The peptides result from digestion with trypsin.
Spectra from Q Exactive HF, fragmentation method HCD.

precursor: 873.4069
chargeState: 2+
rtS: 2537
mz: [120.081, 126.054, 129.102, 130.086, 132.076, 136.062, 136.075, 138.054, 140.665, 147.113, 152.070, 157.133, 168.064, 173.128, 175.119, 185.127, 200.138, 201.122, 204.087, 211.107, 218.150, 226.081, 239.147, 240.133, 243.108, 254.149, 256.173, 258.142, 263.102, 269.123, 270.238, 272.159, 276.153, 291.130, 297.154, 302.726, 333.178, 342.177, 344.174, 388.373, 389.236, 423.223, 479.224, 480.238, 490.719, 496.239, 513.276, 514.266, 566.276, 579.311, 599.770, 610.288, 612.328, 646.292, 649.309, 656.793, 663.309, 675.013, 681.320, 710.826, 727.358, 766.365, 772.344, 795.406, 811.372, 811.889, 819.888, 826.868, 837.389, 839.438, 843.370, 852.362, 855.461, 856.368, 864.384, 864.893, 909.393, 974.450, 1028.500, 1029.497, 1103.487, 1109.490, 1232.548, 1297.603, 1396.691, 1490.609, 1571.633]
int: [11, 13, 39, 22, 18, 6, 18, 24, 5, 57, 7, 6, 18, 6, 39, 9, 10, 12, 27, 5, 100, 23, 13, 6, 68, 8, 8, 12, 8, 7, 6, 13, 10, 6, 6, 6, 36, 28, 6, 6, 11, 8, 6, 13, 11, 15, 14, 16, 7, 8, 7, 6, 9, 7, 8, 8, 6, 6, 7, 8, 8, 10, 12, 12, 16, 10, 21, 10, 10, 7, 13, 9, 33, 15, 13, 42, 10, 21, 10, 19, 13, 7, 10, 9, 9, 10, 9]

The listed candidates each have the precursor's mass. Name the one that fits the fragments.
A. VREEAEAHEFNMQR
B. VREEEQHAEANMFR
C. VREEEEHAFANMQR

C fits best.

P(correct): 99%
Assigned peaks: y1 (175.119), y6 (766.365), y7 (837.389), y8 (974.450), y9 (1103.487), y10 (1232.548), y12 (1490.609), b2 (256.173), b4 (514.266), b6 (772.344), b7 (909.393), b8²⁺ (490.719), b10²⁺ (599.770), b11²⁺ (656.793), y8-NH3²⁺ (479.224), b2-NH3 (239.147), b4-H2O (496.239), b9-H2O (1109.490), p-H2O²⁺ (864.384), p-NH3²⁺ (864.893), F immonium (120.081)